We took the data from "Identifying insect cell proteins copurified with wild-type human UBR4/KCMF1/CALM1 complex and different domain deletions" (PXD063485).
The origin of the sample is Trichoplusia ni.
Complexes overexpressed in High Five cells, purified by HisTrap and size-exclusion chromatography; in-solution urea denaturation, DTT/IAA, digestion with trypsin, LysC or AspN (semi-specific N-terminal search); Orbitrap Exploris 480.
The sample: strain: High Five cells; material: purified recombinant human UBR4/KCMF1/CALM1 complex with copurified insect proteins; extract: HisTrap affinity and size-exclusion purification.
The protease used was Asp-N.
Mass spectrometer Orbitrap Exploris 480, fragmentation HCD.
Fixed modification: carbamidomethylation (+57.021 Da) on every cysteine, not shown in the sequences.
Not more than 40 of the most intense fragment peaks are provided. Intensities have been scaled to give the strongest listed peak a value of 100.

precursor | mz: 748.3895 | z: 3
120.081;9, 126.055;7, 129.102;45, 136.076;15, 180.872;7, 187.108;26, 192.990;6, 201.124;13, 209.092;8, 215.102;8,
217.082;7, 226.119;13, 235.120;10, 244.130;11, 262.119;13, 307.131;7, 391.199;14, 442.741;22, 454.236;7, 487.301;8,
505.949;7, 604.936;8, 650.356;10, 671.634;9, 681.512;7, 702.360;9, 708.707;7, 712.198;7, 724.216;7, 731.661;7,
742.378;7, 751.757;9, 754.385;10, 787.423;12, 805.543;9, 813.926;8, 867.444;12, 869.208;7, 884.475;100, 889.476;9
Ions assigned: {"y4": 487.301, "y6 +HY": 787.423, "y7 +P": 884.475, "y7(2+)": 442.741, "b2 +DK": 244.130, "b3 +F": 391.199, "b8": 889.476, "y7-NH3": 867.444, "y13-NH3(2+)": 754.385, "b2-H2O": 226.119, "internal-PH": 235.120, "internal-FN": 262.119, "Imm-F": 120.081, "Imm-Y": 136.076}
Rank 1: DKFNLTGLNEQVPHYRQAL (confidence 90%)
PTMs: none
Molecular formula: C100H155N29O30
Precursor error: -1.2 ppm
Bonds covered: 6 of 18
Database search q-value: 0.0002
Organism: Trichoplusia ni
Observed mass: 2242.147 Da
Order not fixed by the main ion series: D1-K2, N4-L8, N9-V12, H14-Y15, R16-L19